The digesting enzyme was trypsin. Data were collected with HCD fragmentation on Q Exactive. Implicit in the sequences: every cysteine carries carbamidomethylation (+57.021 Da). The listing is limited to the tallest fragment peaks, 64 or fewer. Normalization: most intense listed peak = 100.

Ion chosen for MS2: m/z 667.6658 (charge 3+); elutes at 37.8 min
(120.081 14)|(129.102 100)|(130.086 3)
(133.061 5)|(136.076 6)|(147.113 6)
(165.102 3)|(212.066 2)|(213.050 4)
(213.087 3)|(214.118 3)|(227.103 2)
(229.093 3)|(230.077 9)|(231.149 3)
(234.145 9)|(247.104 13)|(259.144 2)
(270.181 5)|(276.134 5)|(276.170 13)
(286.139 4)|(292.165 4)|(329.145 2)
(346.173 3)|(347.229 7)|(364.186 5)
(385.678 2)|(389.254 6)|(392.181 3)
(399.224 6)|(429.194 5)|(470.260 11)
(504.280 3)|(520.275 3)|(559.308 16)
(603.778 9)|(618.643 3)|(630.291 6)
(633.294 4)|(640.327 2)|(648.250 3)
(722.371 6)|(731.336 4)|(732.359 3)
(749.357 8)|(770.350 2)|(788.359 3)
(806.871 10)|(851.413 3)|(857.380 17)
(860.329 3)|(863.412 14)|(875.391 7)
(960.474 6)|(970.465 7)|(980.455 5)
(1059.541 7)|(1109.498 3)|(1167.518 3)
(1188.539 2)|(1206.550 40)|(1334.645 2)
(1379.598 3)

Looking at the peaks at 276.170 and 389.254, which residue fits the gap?
The separation is 113.084, consistent with leucine or isoleucine (L/I) at residue mass 113.084.

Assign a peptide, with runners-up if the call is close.
FKLN(deam)YKPEEEYPDLSK
Reliability: confident

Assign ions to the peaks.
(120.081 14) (immonium F)|(129.102 100) (y1-H2O)|(130.086 3) (y1-NH3)
(133.061 5) (?)|(136.076 6) (immonium Y)|(147.113 6) (y1)
(165.102 3) (?)|(212.066 2) (?)|(213.050 4) (?)
(213.087 3) (?)|(214.118 3) (?)|(227.103 2) (?)
(229.093 3) (?)|(230.077 9) (?)|(231.149 3) (?)
(234.145 9) (y2)|(247.104 13) (?)|(259.144 2) (b2-NH3)
(270.181 5) (?)|(276.134 5) (?)|(276.170 13) (b2)
(286.139 4) (?)|(292.165 4) (?)|(329.145 2) (?)
(346.173 3) (?)|(347.229 7) (y3)|(364.186 5) (?)
(385.678 2) (?)|(389.254 6) (b3)|(392.181 3) (LN(deam)Y internal)
(399.224 6) (?)|(429.194 5) (?)|(470.260 11) (?)
(504.280 3) (b4)|(520.275 3) (KLN(deam)Y internal)|(559.308 16) (y5)
(603.778 9) (y10++)|(618.643 3) (y15+++)|(630.291 6) (?)
(633.294 4) (?)|(640.327 2) (?)|(648.250 3) (PEEEY internal)
(722.371 6) (y6)|(731.336 4) (?)|(732.359 3) (?)
(749.357 8) (y12++)|(770.350 2) (?)|(788.359 3) (?)
(806.871 10) (y13++)|(851.413 3) (y7)|(857.380 17) (?)
(860.329 3) (?)|(863.412 14) (y14++)|(875.391 7) (?)
(960.474 6) (?)|(970.465 7) (?)|(980.455 5) (y8)
(1059.541 7) (?)|(1109.498 3) (y9)|(1167.518 3) (?)
(1188.539 2) (y10-H2O)|(1206.550 40) (y10)|(1334.645 2) (y11)
(1379.598 3) (?)